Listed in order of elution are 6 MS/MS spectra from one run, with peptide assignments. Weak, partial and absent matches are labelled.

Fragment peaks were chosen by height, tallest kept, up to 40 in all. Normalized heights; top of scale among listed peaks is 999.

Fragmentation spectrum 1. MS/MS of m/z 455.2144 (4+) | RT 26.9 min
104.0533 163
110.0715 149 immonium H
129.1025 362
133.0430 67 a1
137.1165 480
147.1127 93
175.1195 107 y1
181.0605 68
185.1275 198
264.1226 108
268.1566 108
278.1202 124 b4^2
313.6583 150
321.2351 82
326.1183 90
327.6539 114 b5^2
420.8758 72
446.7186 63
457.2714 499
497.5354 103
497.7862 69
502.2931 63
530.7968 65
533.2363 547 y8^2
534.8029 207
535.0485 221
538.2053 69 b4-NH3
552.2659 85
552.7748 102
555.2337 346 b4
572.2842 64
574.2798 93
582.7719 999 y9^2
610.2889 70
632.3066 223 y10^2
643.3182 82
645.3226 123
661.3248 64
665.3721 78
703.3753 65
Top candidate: C[Carbamidomethyl]KEHVVGTRC[Carbamidomethyl]QQC[Carbamidomethyl]R
Conf.: 0.90
Monoisotopic mass: 1816.8243 Da | Precursor error: +2.3 ppm | Organism: Homo sapiens

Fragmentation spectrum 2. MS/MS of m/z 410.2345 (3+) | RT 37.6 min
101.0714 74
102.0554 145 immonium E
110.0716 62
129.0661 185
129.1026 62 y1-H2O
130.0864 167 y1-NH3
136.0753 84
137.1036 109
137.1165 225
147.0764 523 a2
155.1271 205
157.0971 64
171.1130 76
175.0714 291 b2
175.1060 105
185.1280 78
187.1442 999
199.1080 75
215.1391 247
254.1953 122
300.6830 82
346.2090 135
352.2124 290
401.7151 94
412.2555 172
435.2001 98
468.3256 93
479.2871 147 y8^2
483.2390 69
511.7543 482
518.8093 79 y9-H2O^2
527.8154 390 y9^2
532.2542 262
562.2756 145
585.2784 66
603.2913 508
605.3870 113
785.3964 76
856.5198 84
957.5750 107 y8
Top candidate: SSPRPTAEKKK
Conf.: 0.60

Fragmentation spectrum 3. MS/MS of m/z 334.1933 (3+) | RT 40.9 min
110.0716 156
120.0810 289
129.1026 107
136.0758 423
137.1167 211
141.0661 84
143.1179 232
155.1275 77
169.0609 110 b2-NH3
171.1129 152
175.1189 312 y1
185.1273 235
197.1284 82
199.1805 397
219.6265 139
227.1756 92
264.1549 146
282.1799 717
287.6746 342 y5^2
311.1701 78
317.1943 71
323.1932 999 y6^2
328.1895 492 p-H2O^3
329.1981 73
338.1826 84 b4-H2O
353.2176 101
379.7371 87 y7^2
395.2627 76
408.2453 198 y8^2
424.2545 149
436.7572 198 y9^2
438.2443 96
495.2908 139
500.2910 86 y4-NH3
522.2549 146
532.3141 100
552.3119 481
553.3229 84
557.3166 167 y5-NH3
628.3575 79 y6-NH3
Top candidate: QGGLAGSVRR
Conf.: 0.99
Monoisotopic mass: 999.5574 Da | Precursor error: +0.7 ppm | Organism: Homo sapiens

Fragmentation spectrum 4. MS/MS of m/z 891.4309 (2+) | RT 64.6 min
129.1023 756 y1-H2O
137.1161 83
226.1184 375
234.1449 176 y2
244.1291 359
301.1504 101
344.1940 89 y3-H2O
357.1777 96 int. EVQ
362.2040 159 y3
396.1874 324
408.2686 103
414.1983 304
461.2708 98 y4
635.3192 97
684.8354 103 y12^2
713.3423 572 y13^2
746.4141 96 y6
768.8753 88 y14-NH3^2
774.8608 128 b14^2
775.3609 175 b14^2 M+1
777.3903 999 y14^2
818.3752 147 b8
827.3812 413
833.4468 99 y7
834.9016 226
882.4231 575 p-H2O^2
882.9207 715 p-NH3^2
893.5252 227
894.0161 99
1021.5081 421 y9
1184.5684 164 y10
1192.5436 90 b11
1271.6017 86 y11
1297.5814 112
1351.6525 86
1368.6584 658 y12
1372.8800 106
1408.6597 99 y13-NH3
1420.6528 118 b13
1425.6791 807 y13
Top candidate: [Carbamyl]-ANKGPSYGMSREVQSK
Conf.: 0.99
Monoisotopic mass: 1780.8526 Da | Precursor error: -3.0 ppm | Organism: Homo sapiens

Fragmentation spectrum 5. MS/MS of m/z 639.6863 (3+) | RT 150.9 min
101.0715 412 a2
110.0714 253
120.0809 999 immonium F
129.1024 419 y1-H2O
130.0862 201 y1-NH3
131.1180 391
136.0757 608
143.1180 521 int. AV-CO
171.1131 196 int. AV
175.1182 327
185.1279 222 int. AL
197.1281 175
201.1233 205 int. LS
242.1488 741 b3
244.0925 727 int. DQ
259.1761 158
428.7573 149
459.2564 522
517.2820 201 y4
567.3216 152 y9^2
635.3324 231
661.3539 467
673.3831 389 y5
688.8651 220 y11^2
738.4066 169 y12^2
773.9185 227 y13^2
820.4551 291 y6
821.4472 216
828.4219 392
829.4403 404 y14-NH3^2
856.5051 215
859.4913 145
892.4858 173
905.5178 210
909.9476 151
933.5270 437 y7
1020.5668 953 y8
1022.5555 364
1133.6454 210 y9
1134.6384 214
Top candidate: GALQAVDQLSLFRPLC[Carbamidomethyl]K with an M+1 precursor
Conf.: 0.90
Monoisotopic mass: 1915.0350 Da | Organism: Homo sapiens

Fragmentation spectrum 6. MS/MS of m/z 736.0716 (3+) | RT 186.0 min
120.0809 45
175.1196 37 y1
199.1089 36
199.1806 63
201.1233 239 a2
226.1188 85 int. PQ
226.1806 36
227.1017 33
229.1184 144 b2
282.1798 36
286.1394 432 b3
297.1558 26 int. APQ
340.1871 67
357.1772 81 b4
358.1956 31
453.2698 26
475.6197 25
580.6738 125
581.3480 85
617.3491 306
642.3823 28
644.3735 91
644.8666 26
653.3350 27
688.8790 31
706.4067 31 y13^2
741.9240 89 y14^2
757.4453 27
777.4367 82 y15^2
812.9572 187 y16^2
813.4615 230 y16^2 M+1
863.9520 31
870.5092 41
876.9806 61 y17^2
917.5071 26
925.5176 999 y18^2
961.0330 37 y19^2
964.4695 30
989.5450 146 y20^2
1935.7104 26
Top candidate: DLGAPQAAAEAELAAAQRLLAR
Conf.: 0.90
Monoisotopic mass: 2205.1866 Da | Precursor error: +2.9 ppm | Organism: Homo sapiens

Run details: The biological source of the sample is Homo sapiens. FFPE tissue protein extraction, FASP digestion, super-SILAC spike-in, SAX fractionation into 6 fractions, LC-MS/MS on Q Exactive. Recorded for this sample: material: FFPE prostate tissue; extract: whole cell protein extract; method: super-SILAC spike-in, SAX fractionation, Q Exactive. Digestion: trypsin. The peptide ions were fragmented by HCD.